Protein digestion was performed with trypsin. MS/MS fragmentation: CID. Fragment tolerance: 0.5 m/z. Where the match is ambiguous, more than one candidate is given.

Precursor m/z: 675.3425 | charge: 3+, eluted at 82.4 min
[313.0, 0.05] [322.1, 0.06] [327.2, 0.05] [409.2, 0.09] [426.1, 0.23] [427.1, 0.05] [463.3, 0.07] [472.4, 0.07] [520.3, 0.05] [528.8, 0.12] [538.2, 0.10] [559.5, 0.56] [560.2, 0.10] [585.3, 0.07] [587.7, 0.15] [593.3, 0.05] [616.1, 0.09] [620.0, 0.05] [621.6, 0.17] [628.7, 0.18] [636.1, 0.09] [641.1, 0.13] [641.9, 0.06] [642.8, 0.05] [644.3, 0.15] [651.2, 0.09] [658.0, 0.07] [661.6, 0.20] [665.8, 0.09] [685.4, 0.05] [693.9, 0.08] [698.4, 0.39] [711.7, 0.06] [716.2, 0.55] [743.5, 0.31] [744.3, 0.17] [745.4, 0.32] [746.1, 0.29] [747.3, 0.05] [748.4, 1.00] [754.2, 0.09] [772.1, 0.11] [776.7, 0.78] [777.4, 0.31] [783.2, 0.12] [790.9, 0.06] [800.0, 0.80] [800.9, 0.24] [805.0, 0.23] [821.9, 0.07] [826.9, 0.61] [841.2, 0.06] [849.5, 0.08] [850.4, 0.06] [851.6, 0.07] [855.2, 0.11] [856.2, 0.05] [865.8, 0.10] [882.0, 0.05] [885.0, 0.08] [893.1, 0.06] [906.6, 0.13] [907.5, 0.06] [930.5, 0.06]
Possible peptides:
#1 AAIAVPSAPYDITCLESFR (confidence 0.99)
Mods: none
Monoisotopic mass: 2023.0085 Da
Cleavages seen: 10 of 18
Precursor neutral mass: 2023.006 Da
Order not shown by the fragments: A1-I3, P6-D11, F18-R19
Fragment matches: 800.0 y(14)++; 426.1 b(5); 528.8 b(11)++; 855.2 y(7); 538.2 y(4); 651.2 y(5); 754.2 y(6); 409.2 y(3); 636.1 b(13)++; 849.5 y(15)++; 885.0 y(16)++; 322.1 y(2); 327.2 b(4); 856.2 y(7) isotope; 427.1 b(5) isotope